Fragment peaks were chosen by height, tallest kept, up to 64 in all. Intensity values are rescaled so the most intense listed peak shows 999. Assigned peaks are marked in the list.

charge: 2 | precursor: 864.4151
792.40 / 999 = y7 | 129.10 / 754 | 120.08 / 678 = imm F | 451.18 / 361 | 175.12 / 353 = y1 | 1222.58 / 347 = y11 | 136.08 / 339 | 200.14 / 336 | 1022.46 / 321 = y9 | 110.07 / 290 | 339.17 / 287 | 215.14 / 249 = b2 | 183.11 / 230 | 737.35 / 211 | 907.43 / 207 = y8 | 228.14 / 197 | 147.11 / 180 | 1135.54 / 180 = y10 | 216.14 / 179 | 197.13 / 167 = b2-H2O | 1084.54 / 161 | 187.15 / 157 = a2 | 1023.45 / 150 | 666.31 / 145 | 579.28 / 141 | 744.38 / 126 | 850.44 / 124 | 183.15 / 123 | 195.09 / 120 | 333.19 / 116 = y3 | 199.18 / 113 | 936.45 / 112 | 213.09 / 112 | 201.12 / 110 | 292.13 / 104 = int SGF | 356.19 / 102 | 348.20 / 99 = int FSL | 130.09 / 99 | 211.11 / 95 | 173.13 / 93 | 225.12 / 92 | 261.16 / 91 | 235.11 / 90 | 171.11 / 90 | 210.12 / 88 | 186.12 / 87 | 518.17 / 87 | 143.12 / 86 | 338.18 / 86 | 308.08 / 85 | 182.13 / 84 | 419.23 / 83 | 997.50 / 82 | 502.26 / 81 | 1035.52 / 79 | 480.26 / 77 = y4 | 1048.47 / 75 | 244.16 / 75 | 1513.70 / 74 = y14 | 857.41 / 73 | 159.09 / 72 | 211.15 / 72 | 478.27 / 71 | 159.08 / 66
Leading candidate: LTSGFSLDDPNTFGTR
Estimated probability: 99%
Molecular formula: C75H114N20O27
Calculated monoisotopic mass: 1726.8162 Da
Bonds covered: 9 of 15
Specificity: one end was not made by the enzyme
Stretches of unproven order: L1-T2, S3-F5, P10-T12, G14-T15

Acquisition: For digestion, trypsin was used. Fragmentation method: HCD.